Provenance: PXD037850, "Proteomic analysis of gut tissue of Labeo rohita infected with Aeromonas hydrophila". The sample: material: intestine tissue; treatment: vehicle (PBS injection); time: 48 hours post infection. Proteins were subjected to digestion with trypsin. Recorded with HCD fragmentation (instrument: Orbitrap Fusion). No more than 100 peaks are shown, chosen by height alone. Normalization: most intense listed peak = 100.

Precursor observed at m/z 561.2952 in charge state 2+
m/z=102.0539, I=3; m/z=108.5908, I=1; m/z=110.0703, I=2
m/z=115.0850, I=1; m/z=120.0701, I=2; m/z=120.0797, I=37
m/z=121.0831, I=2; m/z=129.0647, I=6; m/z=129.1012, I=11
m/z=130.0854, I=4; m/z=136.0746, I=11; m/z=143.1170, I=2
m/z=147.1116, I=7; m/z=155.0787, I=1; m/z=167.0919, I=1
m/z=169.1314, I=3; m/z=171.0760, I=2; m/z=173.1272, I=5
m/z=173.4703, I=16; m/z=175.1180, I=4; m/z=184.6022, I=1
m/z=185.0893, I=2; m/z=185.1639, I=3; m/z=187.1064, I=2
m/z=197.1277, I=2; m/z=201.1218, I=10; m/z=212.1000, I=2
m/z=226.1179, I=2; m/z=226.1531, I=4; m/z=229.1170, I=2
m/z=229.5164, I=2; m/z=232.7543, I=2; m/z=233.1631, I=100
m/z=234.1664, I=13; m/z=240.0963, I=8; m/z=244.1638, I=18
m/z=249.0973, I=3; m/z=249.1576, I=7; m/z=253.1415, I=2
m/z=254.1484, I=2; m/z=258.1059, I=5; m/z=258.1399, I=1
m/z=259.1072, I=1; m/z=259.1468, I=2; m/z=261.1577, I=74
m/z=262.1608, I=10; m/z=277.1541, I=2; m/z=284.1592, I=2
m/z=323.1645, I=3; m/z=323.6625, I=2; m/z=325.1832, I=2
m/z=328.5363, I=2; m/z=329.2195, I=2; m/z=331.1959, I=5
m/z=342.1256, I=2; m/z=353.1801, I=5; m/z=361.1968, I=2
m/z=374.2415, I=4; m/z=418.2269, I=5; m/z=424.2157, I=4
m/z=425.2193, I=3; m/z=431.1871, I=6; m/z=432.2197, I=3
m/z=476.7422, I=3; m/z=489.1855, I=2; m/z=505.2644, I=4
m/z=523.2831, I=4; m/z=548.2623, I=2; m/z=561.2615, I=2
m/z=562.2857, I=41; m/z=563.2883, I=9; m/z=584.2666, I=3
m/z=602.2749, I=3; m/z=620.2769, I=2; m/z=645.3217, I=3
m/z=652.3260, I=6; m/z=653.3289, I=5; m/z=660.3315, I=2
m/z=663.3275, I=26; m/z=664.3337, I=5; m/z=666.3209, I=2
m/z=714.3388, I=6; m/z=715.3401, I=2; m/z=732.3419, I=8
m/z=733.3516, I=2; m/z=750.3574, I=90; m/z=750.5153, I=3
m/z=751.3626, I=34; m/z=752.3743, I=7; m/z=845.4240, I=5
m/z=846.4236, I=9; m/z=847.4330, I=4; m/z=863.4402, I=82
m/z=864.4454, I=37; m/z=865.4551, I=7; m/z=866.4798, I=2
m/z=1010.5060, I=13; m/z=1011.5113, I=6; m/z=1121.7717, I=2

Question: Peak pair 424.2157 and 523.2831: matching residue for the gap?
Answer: The match is valine (V): gap 99.0674, residue mass 99.0684.

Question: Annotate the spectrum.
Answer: 147.1116 is y1, 424.2157 is y3, 523.2831 is y4, 652.3260 is y5, 258.1059 is b2, 129.1012 is y1-H2O, 130.0854 is y1-NH3, 240.0963 is b2-H2O, 353.1801 is b3-H2O, 102.0539 is a1, 136.0746 is immonium Y, 259.1072 is b2 iso1, 653.3289 is y5 iso1

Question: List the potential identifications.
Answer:
1. EQLVEVYNK, very strong

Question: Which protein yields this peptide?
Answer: peptidylprolyl isomerase (H4Q32_015258, A0ABQ8LR22), residues 56 to 64.